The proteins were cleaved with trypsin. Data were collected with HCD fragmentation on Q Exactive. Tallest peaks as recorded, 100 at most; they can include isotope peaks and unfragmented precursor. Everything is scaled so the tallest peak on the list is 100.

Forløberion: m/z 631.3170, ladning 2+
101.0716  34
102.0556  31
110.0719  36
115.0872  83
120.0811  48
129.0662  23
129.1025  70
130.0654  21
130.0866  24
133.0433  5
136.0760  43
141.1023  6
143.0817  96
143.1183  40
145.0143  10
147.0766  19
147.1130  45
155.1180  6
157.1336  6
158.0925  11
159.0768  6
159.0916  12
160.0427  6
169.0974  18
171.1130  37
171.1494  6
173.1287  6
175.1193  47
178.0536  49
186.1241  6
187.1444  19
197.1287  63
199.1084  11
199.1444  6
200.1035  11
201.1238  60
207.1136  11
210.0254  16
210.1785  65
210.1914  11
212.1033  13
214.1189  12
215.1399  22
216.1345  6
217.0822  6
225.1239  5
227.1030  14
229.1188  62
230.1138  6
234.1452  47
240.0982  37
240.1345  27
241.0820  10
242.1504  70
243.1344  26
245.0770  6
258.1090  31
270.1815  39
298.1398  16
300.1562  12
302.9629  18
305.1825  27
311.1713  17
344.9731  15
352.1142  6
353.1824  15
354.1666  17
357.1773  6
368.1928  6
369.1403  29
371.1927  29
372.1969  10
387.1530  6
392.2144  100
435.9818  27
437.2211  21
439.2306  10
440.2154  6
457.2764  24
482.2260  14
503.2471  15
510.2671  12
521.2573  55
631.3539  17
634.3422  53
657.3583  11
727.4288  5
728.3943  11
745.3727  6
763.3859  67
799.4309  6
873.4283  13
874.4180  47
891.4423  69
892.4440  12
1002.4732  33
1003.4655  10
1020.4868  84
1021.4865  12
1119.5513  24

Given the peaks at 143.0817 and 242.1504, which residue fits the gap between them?
A residue mass of 99.0684, that of valine (V), matches the observed gap of 99.0687.

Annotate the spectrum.
147.1130 -> y1, 234.1452 -> y2, 305.1825 -> y3, 392.2144 -> y4, 521.2573 -> y5, 634.3422 -> y6, 763.3859 -> y7, 891.4423 -> y8, 1020.4868 -> y9, 1119.5513 -> y10, 143.0817 -> b2, 242.1504 -> b3, 371.1927 -> b4, 129.1025 -> y1-H2O, 130.0866 -> y1-NH3, 216.1345 -> y2-H2O, 503.2471 -> y5-H2O, 745.3727 -> y7-H2O, 873.4283 -> y8-H2O, 874.4180 -> y8-NH3, 437.2211 -> y8-H2O²⁺, 1002.4732 -> y9-H2O, 353.1824 -> b4-H2O, 482.2260 -> b5-NH3, 115.0872 -> a2, 143.1183 -> internal AV-CO, 159.0768 -> internal SA, 171.1130 -> internal AV, 201.1238 -> internal VE-CO, 215.1399 -> internal EL-CO, 217.0822 -> internal ES, 225.1239 -> internal EL-H2O, 229.1188 -> internal VE, 230.1138 -> internal EQ-CO, 240.0982 -> internal EQ-H2O, 243.1344 -> internal EL, 258.1090 -> internal EQ, 300.1562 -> internal AVE, 357.1773 -> internal VEQ, 369.1403 -> internal EQE-H2O, 387.1530 -> internal EQE, 101.0716 -> Q immonium, 102.0556 -> E immonium, 372.1969 -> b4 M+1, 892.4440 -> y8 M+1, 1021.4865 -> y9 M+1

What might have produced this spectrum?
AAVEQELESASK - 0.99

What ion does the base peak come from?
What appears at m/z 392.2144 is y4, namely the last 4 residues (SASK), charge 1+.